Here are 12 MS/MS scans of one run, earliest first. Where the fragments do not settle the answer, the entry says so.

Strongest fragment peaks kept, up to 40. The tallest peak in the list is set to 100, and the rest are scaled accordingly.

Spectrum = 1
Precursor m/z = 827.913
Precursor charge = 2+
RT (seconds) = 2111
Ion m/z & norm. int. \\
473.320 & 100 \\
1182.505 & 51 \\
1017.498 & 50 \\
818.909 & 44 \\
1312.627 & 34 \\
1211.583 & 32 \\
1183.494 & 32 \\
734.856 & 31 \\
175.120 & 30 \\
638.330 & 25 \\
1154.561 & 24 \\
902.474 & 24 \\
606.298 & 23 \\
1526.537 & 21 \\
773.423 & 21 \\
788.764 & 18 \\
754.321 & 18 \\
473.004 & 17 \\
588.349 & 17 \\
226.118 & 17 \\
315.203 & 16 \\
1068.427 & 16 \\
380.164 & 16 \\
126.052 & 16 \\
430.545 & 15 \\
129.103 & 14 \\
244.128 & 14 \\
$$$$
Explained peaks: 175.120 is y1+ +R; 473.320 is y4+ +GKL; 588.349 is y5+ +N[+0.9840]; 773.423 is y7+ +GQ; 902.474 is y8+ +E; 1017.498 is y9+ +D; 1154.561 is y10+ +H; 1211.583 is y11+ +G; 606.298 is y11++; 1312.627 is y12+ +T; 734.856 is y14++ +GV; 244.128 is b3+ +VSG; 638.330 is b7+; 1182.505 is b12+; 226.118 is b3-H2O+; 818.909 is parent-H2O++
First choice: VSGVTGHDEGQN[+0.9840]GKLR
Chance of being right: 98%

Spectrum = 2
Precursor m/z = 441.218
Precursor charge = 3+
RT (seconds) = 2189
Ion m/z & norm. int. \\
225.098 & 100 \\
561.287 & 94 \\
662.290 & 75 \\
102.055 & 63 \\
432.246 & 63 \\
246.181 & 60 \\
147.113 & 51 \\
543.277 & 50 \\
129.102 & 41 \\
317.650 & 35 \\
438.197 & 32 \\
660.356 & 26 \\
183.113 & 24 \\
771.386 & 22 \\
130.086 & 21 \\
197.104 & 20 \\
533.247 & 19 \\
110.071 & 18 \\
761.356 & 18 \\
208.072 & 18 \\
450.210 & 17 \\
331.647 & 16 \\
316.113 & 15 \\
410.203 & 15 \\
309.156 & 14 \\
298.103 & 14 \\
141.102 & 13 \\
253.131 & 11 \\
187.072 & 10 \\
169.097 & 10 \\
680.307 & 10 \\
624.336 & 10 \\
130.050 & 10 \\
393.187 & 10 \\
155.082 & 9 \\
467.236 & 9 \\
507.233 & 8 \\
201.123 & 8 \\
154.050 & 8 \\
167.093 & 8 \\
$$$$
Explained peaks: 147.113 is y1+ +K; 246.181 is y2+ +V; 432.246 is y4+ +GE; 561.287 is y5+ +E; 660.356 is y6+ +V; 225.098 is b2+ +SH; 393.187 is b4+ +PA; 450.210 is b5+ +G; 533.247 is b6+ +T[-18.0106]; 662.290 is b7+ +E; 331.647 is b7++; 761.356 is b8+ +V; 129.102 is y1-H2O+; 130.086 is y1-NH3+; 543.277 is y5-H2O+; 771.386 is y7-H2O+; 197.104 is a2+; 141.102 is int(PA-CO); 169.097 is int(PA); 187.072 is int(EG); 298.103 is int(EGE-H2O); 309.156 is int(PAGT[-18.0106]); 316.113 is int(EGE); 438.197 is int(PAGT[-18.0106]E); 102.055 is immonium E; 110.071 is immonium H
First choice: SHPAGT[-18.0106]EVEGEVK
Chance of being right: 50%
Also possible: SHPAGTE[-18.0106]VEGEVK 35%

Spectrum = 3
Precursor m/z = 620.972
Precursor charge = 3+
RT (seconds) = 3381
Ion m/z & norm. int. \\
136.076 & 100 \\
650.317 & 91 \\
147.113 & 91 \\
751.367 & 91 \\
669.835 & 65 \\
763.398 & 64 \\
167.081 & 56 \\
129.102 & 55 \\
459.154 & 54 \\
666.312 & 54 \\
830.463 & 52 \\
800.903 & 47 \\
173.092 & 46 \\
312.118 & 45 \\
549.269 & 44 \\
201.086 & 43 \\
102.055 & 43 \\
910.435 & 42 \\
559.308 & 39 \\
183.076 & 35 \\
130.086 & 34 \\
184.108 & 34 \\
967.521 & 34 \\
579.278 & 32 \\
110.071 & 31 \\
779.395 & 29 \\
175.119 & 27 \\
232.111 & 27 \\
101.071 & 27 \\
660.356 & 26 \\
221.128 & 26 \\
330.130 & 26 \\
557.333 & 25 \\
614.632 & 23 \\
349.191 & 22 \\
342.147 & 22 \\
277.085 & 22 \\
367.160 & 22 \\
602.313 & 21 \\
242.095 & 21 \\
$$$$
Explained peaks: 147.113 is y1+ +K; 559.308 is y5+; 660.356 is y6+ +T; 830.463 is y8+ +GI; 967.521 is y9+ +H; 669.835 is y12++ +NQE; 751.367 is y13++ +Y; 800.903 is y14++ +V; 129.102 is y1-H2O+; 130.086 is y1-NH3+; 242.095 is b2-H2O+; 342.147 is b3-NH3+; 101.071 is a1+; 232.111 is a2+; 614.632 is parent-H2O+++; 102.055 is immonium E; 110.071 is immonium H; 136.076 is immonium Y
First choice: QMVYNQEHGITPESVK via the M+1 peak
Chance of being right: 99%

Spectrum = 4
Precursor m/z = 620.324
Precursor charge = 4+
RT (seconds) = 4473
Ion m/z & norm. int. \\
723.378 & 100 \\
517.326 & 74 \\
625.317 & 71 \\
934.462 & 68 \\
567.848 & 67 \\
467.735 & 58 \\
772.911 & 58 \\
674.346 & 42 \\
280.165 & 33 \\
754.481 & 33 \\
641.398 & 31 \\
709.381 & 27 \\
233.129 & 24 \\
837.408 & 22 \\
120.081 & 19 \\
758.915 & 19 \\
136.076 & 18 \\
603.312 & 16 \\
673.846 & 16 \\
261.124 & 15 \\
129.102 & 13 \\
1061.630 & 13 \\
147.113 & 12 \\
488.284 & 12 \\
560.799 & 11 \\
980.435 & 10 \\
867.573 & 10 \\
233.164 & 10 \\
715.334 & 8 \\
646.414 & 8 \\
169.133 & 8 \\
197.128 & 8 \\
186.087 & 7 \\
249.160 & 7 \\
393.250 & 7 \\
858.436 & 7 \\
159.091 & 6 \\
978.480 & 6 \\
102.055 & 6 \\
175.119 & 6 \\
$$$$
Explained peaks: 147.113 is y1+ +K; 488.284 is y5+; 603.312 is y6+ +N[+0.9840]; 674.346 is y7+ +A; 837.408 is y8+ +Y; 934.462 is y9+ +P; 467.735 is y9++; 560.799 is b10++; 625.317 is b11++ +E; 673.846 is b12++ +P; 723.378 is b13++ +V; 772.911 is b14++ +V; 129.102 is y1-H2O+; 169.133 is int(PV-CO); 186.087 is int(NA); 197.128 is int(PV); 233.129 is int(PY-CO); 261.124 is int(PY); 393.250 is int(PVVP); 102.055 is immonium E; 136.076 is immonium Y
First choice: DRPRPLENAAEPVVPYAN[+0.9840]GNAVK
Chance of being right: 85%

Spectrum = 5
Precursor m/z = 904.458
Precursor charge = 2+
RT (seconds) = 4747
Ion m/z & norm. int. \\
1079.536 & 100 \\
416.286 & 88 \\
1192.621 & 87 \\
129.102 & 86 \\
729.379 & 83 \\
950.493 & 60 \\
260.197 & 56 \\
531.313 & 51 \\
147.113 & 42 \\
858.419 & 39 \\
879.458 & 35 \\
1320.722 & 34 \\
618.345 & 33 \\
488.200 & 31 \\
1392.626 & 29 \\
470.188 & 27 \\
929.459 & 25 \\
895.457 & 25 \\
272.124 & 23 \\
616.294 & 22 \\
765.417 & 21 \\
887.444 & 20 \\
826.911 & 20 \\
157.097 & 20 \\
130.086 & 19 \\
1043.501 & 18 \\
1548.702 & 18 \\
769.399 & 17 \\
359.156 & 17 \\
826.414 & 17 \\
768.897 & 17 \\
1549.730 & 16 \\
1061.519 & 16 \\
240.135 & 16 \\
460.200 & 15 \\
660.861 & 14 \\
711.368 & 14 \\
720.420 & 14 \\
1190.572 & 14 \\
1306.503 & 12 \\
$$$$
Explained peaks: 147.113 is y1+ +K; 260.197 is y2+ +L; 416.286 is y4+ +GV; 531.313 is y5+ +N[+0.9840]; 618.345 is y6+ +S; 765.417 is y7+ +F; 879.458 is y8+ +N; 950.493 is y9+ +A; 1079.536 is y10+ +E; 1192.621 is y11+ +I; 1320.722 is y12+ +K; 660.861 is y12++; 768.897 is y14++ +SE; 826.414 is y15++ +D; 157.097 is b2+ +GV; 272.124 is b3+ +D; 359.156 is b4+ +S; 488.200 is b5+ +E; 616.294 is b6+ +K; 729.379 is b7+ +I; 858.419 is b8+ +E; 929.459 is b9+ +A; 1043.501 is b10+ +N; 1190.572 is b11+ +F; 1392.626 is b13+ +SN[+0.9840]; 130.086 is y1-NH3+; 1061.519 is y10-H2O+; 470.188 is b5-H2O+; 711.368 is b7-H2O+; 129.102 is a2+; 460.200 is a5+; 895.457 is parent-H2O++; 769.399 is y14++ isotope; 826.911 is y15++ isotope
First choice: GVDSEKIEANFSN[+0.9840]GVLK
Chance of being right: 99%

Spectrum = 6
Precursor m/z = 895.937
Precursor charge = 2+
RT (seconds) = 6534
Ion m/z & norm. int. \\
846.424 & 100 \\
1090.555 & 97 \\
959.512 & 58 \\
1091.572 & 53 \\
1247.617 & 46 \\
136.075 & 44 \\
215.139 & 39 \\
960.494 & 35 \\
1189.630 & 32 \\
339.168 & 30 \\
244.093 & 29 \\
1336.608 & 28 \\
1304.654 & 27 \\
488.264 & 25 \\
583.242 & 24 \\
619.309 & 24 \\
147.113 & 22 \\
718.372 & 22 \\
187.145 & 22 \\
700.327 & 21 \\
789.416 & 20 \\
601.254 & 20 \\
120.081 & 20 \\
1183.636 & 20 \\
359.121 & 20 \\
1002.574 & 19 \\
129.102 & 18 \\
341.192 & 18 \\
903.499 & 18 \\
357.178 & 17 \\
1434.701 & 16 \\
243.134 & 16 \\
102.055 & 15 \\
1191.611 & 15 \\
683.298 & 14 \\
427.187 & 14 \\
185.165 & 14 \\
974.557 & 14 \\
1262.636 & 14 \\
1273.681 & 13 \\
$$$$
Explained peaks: 147.113 is y1+ +K; 341.192 is y3+ +GH; 488.264 is y4+ +F; 619.309 is y5+ +M; 718.372 is y6+ +V; 789.416 is y7+ +A; 846.424 is y8+ +G; 959.512 is y9+ +L; 1090.555 is y10+ +M; 1189.630 is y11+ +V; 1304.654 is y12+ +D; 243.134 is b2+ +EL; 357.178 is b3+ +N; 601.254 is b5+ +ED; 700.327 is b6+ +V; 129.102 is y1-H2O+; 339.168 is b3-H2O+; 583.242 is b5-H2O+; 683.298 is b6-NH3+; 102.055 is a1+; 215.139 is a2+; 244.093 is int(NE); 359.121 is int(NED); 120.081 is immonium F
First choice: ELNEDVMLGAVMFGHK via the M+1 peak
Chance of being right: 99%

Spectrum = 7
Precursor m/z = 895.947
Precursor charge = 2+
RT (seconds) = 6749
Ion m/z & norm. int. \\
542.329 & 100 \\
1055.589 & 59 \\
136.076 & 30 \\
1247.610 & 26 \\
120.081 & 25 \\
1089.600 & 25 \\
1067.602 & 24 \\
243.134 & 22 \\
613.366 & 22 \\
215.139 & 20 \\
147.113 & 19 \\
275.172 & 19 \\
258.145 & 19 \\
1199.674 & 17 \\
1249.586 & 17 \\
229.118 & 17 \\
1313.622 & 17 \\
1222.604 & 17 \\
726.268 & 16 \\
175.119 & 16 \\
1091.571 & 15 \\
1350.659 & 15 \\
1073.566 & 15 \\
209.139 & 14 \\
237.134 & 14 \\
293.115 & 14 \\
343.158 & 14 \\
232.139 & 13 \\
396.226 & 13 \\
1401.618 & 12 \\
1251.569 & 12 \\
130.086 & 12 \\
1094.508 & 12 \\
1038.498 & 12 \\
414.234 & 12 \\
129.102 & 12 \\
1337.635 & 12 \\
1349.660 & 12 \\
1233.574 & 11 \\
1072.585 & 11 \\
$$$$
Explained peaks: 147.113 is y1+ +K; 275.172 is y2+ +Q; 542.329 is y5+ +PGI; 1089.600 is y10+; 1349.660 is y12+ +EM; 343.158 is b4+; 1249.586 is b12+; 129.102 is y1-H2O+; 130.086 is y1-NH3+; 1072.585 is y10-NH3+; 258.145 is a3+; 396.226 is int(PGIQ); 1350.659 is y12+ isotope
First choice: GDLGVEMPLESVPGIQK with a sodium ion in place of a proton (+21.982 Da) (unlocalised)
Chance of being right: 40%

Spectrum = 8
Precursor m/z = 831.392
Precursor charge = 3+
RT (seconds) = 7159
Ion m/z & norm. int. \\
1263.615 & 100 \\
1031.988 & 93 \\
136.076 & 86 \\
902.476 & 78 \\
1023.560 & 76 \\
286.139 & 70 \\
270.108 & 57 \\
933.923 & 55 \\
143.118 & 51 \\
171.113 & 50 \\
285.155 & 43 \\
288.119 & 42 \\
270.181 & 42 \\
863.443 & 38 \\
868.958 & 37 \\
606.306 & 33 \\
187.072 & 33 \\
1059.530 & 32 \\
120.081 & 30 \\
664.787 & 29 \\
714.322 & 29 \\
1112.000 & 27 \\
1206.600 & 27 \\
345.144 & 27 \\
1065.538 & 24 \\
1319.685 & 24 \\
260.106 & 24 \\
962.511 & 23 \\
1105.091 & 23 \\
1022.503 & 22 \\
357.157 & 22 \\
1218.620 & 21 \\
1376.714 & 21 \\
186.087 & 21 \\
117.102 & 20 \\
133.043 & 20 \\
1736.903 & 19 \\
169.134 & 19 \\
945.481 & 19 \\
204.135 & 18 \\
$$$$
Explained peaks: 204.135 is y2+ +GK; 902.476 is y9+; 1065.538 is y10+ +Y; 933.923 is y17++; 1031.988 is y19++ +PV; 1112.000 is y20++ +C[+57.0215]; 171.113 is b2+ +GI; 270.181 is b3+ +V; 143.118 is a2+; 357.157 is int(VC[+57.0215]P); 120.081 is immonium F; 133.043 is immonium C(cam); 136.076 is immonium Y
First choice: GIVC[+57.0215]PVPEGAFYVYPSC[+57.0215]AGLIGK with a calcium ion in place of two protons (+37.947 Da); the site is not settled
Chance of being right: 40%

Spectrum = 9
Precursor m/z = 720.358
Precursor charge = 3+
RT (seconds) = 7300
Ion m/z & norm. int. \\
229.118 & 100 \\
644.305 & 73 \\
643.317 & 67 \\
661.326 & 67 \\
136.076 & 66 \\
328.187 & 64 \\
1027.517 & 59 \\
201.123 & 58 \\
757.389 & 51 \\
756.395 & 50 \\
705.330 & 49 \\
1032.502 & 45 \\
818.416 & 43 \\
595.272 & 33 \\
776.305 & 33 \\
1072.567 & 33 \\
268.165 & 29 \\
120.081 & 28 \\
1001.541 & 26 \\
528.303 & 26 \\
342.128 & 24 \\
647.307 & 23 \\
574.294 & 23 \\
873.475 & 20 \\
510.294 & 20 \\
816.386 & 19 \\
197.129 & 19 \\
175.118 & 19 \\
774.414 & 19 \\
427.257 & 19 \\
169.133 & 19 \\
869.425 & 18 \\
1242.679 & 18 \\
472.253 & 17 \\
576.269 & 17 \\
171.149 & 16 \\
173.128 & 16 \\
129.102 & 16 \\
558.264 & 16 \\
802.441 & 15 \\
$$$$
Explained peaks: none
First choice: unidentified

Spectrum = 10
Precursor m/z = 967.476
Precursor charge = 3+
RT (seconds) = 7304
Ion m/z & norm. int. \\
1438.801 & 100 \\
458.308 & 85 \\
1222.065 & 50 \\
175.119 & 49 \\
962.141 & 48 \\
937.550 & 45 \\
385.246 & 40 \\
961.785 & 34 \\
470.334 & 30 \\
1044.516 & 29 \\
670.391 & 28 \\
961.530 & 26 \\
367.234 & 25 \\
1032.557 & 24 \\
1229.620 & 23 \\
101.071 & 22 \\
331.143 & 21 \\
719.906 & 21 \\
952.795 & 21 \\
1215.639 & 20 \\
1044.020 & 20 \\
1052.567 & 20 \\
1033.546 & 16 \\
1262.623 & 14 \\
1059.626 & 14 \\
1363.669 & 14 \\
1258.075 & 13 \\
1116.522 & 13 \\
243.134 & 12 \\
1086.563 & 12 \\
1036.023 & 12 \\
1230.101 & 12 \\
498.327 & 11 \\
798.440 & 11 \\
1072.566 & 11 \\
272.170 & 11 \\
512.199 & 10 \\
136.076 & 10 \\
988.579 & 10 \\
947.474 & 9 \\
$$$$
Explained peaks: none
First choice: no confident match

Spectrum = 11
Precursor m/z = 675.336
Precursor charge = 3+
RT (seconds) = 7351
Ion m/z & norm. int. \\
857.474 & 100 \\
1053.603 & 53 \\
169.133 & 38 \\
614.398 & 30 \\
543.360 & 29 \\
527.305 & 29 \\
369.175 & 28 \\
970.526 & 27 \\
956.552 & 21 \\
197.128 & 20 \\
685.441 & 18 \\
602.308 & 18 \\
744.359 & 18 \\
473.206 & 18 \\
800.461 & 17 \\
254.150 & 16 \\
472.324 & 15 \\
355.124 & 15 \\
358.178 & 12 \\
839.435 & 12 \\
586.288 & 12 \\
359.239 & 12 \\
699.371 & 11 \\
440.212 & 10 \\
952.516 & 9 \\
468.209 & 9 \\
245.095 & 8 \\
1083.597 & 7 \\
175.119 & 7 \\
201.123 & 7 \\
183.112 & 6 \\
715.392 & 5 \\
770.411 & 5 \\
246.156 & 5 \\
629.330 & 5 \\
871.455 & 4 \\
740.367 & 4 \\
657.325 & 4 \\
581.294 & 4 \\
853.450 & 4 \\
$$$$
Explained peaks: 175.119 is y1+ +R; 602.308 is y5+; 715.392 is y6+ +L; 1083.597 is y10+; 355.124 is b4+; 468.209 is b5+ +L; 581.294 is b6+ +L; 440.212 is a5+
First choice: AN[-17.0265]GELLAC[+57.0215]EPATVLPMAQR
Chance of being right: 35%

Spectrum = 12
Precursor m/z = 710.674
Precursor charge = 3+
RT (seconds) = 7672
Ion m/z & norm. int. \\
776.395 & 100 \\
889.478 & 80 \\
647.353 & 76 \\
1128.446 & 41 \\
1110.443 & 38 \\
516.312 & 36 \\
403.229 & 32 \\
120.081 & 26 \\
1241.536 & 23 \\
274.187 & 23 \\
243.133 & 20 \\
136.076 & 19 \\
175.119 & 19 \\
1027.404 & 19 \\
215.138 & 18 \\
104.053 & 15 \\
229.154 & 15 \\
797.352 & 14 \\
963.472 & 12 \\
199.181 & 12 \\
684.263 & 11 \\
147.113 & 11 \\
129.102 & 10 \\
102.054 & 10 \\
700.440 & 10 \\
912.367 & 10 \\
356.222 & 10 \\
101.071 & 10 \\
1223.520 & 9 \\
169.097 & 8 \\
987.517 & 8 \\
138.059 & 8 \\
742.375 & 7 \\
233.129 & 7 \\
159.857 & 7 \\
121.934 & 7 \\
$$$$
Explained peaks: 175.119 is y1+ +R; 274.187 is y2+ +V; 403.229 is y3+ +E; 516.312 is y4+ +I; 647.353 is y5+ +M; 776.395 is y6+ +E; 889.478 is y7+ +L; 684.263 is b6+; 797.352 is b7+ +L; 912.367 is b8+ +D; 1027.404 is b9+ +D; 1128.446 is b10+ +T; 1241.536 is b11+ +I; 1110.443 is b10-H2O+; 1223.520 is b11-H2O+; 215.138 is int(TI); 243.133 is int(LE); 102.054 is immonium E; 104.053 is immonium M
First choice: C[+39.9949]EKPDALDDTILEMIEVR
Chance of being right: 70%

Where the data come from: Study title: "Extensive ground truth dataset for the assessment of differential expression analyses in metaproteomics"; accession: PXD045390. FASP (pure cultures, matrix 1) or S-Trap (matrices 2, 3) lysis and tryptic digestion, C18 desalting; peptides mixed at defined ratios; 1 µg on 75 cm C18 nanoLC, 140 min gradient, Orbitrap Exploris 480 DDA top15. Digestion: trypsin. Instrument: Orbitrap Exploris 480, HCD.